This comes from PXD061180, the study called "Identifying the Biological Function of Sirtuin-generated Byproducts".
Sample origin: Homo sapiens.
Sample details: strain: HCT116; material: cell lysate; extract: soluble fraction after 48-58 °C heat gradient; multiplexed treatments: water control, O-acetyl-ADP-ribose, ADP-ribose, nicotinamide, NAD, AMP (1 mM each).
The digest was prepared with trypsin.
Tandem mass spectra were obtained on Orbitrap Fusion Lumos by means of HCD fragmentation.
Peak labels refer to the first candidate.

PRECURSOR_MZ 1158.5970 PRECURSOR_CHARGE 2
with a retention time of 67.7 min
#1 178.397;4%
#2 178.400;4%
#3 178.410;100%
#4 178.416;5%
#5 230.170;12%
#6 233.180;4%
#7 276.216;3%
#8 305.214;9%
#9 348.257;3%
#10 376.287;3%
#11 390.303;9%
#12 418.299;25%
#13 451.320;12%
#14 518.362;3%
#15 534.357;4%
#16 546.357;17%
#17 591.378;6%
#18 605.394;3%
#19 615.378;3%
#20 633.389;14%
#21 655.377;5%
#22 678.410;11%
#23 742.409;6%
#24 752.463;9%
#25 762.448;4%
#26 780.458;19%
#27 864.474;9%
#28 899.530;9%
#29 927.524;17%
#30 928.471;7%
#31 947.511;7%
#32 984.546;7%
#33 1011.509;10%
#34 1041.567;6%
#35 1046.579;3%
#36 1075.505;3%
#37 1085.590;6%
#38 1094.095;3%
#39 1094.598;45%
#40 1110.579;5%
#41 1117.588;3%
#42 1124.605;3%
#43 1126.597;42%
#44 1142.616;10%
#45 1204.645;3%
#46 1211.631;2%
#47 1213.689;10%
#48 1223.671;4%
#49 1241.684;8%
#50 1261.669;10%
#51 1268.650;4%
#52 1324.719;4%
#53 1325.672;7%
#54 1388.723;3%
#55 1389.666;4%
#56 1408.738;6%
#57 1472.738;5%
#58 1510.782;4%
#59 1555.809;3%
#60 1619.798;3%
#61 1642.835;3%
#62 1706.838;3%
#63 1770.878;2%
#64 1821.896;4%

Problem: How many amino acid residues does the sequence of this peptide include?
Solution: 16 residues in total.

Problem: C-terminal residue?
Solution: That is lysine (K).

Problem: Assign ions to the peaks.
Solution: 451.320 = y1 +K[TMTpro], 655.377 = y3 +GM[Oxidation], 742.409 = y4 +S, 928.471 = y6 +GE, 1075.505 = y7 +M[Oxidation], 1389.666 = y11, 418.299 = b1 +[TMTpro]-L, 546.357 = b2 +Q, 633.389 = b3 +S, 780.458 = b4 +F, 927.524 = b5 +F, 984.546 = b6 +G, 1041.567 = b7 +G, 1142.616 = b8 +T, 1241.684 = b9 +V, 1388.723 = b10 +M[Oxidation], 534.357 = y2-64, 591.378 = y3-64, 678.410 = y4-64, 864.474 = y6-64, 1011.509 = y7-64, 1110.579 = y8-64, 1211.631 = y9-64, 1268.650 = y10-64, 1325.672 = y11-64, 1472.738 = y12-64, 1619.798 = y13-64, 1706.838 = y14-64, 615.378 = b3-18, 762.448 = b4-18, 1124.605 = b8-18, 1223.671 = b9-18, 1324.719 = b10-64, 1510.782 = b12-64, 390.303 = a1, 518.362 = a2, 605.394 = a3, 752.463 = a4, 899.530 = a5, 1213.689 = a9, 1126.597 = parent-64(2+), 305.214 = whole tag

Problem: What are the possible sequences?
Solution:
1) [TMTpro]-LQSFFGGTVM[Oxidation]GESGM[Oxidation]K[TMTpro], probability 0.99

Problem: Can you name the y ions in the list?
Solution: y1, y3, y4, y6, y7 and y11.

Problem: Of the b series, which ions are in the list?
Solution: b1, b2, b3, b4, b5, b6, b7, b8, b9 and b10.

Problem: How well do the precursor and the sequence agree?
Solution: The calculated m/z is 1158.5966, so the error is +0.3 ppm.